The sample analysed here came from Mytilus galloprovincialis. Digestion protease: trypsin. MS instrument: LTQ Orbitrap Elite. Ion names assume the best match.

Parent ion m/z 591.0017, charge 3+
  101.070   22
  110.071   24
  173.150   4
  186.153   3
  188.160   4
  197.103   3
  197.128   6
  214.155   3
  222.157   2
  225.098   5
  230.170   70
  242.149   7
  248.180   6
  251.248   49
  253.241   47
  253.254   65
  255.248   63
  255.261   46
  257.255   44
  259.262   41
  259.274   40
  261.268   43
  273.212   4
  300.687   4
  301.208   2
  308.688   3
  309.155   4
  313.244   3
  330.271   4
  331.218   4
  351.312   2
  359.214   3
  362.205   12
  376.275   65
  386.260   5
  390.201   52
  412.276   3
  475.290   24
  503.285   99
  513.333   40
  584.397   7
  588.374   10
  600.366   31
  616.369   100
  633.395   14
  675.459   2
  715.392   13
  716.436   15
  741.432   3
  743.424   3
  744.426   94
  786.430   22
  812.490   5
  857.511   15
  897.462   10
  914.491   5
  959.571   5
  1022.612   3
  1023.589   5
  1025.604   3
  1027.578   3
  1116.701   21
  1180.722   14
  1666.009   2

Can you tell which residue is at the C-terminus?
K, that is, lysine.

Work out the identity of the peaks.
376.28 → y1 +K(tmt)
513.33 → y2 +H
600.37 → y3 +S
300.69 → y3++
715.39 → y4 +D
786.43 → y5 +A
914.49 → y6 +Q
1027.58 → y7 +I
390.20 → b1 +(tmt)-C(cam)
503.29 → b2 +L
616.37 → b3 +L
744.43 → b4 +Q
857.51 → b5 +I
897.46 → y6-NH3
362.21 → a1
475.29 → a2
588.37 → a3
716.44 → a4
197.10 → int. SH-CO
214.16 → int. LQ-CO
225.10 → int. SH
242.15 → int. LQ
101.07 → imm Q
110.07 → imm H
230.17 → whole tag

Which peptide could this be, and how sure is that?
{"(tmt)-C(cam)LLQIQADSHK(tmt)": 0.99}

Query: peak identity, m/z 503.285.
The peak at m/z 503.285 comes from b2, that is, the first 2 residues (CL), charge 1+.

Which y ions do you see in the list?
y1, y2, y3, y4, y5, y6 and y7.

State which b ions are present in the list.
b1, b2, b3, b4 and b5.